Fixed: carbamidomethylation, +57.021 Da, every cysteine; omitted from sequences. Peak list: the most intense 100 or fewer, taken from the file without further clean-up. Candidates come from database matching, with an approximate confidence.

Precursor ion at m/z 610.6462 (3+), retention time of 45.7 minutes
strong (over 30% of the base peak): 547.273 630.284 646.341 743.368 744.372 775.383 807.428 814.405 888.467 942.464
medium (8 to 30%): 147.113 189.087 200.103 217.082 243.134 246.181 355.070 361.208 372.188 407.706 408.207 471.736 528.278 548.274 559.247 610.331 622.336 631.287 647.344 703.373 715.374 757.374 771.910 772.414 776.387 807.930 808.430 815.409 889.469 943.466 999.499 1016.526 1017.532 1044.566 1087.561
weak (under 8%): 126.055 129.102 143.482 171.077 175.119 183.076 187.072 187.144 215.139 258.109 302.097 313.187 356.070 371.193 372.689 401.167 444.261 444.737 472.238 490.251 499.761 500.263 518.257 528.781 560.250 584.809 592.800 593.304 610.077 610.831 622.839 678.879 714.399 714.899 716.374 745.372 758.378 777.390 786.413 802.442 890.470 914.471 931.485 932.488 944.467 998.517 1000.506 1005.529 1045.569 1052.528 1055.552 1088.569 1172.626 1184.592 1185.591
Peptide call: RSEADALAQLEVGEDVK
Match confidence: 99%
Modifications: none; Chemical formula: C76H128N22O30; Precursor error: +0.1 ppm; Intensity explained: 80%; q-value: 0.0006; Residues the ladder does not order: R1-D5
Peak annotations:
mz,ion
147.113,y1
246.181,y2
361.208,y3
490.251,y4
547.273,y5
646.341,y6
775.383,y7
888.467,y8
444.737,y8 2+
1016.526,y9
1087.561,y10
559.247,b5
630.284,b6
743.368,b7
372.188,b7 2+
814.405,b8
407.706,b8 2+
942.464,b9
471.736,b9 2+
1055.552,b10
528.278,b10 2+
1184.592,b11
592.800,b11 2+
129.102,y1-H2O
472.238,y4-H2O
757.374,y7-H2O
998.517,y9-H2O
999.499,y9-NH3
499.761,y9-H2O 2+
715.374,a7
786.413,a8
914.471,a9
187.072,internal AD
189.087,internal SE-CO
200.103,internal AQ
215.139,internal LE-CO
217.082,internal SE
243.134,internal LE
258.109,internal ADA
302.097,internal GED
313.187,internal LAQ
371.193,internal QLE
401.167,internal VGED
372.689,b7 2+ 13C
408.207,b8 2+ 13C
500.263,y9-H2O 2+ 13C
528.781,b10 2+ 13C
548.274,y5 13C
560.250,b5 13C
593.304,b11 2+ 13C
631.287,b6 13C
647.344,y6 13C
716.374,a7 13C
744.372,b7 13C
745.372,b7 13C2
758.378,y7-H2O 13C
776.387,y7 13C
777.390,y7 13C2
815.409,b8 13C
889.469,y8 13C
890.470,y8 13C2
943.466,b9 13C
944.467,b9 13C2
1000.506,y9-NH3 13C
1017.532,y9 13C
1088.569,y10 13C
1185.591,b11 13C

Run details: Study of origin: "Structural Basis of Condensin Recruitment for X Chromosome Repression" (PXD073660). Species sampled: Caenorhabditis elegans. For digestion, trypsin was used. Instrument = Orbitrap Ascend.